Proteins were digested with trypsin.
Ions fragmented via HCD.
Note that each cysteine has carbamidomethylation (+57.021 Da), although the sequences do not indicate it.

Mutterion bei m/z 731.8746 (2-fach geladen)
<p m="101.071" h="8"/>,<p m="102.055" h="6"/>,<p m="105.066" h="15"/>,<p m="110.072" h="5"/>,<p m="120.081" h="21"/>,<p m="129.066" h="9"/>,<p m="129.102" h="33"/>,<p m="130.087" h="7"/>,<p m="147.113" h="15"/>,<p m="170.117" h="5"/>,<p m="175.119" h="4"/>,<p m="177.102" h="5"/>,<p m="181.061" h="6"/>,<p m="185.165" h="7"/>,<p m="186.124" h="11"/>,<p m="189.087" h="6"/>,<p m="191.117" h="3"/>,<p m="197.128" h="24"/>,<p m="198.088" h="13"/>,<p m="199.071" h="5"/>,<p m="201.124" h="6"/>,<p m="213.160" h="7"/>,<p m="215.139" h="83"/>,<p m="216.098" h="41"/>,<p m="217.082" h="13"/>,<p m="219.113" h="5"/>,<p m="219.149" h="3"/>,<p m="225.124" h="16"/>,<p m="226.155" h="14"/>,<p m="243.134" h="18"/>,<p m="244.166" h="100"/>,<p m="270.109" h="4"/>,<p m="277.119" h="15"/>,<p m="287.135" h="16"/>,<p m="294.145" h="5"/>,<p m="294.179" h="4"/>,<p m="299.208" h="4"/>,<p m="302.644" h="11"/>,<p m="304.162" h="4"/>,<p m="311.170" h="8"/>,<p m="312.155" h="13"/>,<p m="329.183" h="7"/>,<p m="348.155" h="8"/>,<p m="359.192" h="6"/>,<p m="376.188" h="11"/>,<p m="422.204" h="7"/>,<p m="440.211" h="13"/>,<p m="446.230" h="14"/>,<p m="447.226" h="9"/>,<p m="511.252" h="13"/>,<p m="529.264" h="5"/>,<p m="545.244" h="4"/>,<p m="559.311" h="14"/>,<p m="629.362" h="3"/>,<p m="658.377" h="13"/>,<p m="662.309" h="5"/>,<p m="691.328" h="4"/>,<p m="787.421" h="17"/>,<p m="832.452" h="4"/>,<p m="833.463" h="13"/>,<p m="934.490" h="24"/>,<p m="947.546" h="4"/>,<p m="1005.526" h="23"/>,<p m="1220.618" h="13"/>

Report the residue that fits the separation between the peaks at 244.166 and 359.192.
Here the gap is 115.026, a match for aspartate (D) with its residue mass of 115.027.

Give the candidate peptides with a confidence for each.
EISQAFEVLSDPK
Assignment confidence: 99%
Close rivals: -

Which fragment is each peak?
147.113 = y1+, 244.166 = y2+, 359.192 = y3+, 559.311 = y5+, 658.377 = y6+, 787.421 = y7+, 934.490 = y8+, 1005.526 = y9+, 1220.618 = y11+, 243.134 = b2+, 529.264 = b5+, 129.102 = y1-H2O+, 130.087 = y1-NH3+, 226.155 = y2-H2O+, 225.124 = b2-H2O+, 312.155 = b3-H2O+, 440.211 = b4-H2O+, 511.252 = b5-H2O+, 102.055 = a1+, 215.139 = a2+, 185.165 = int. VL-CO, 191.117 = int. AF-CO, 198.088 = int. SQ-H2O, 201.124 = int. IS, 213.160 = int. VL, 216.098 = int. SQ, 219.113 = int. AF, 277.119 = int. FE, 287.135 = int. SQA, 311.170 = int. ISQ-H2O, 329.183 = int. ISQ, 348.155 = int. AFE, 376.188 = int. FEV, 447.226 = int. AFEV, 101.071 = imm(Q), 120.081 = imm(F)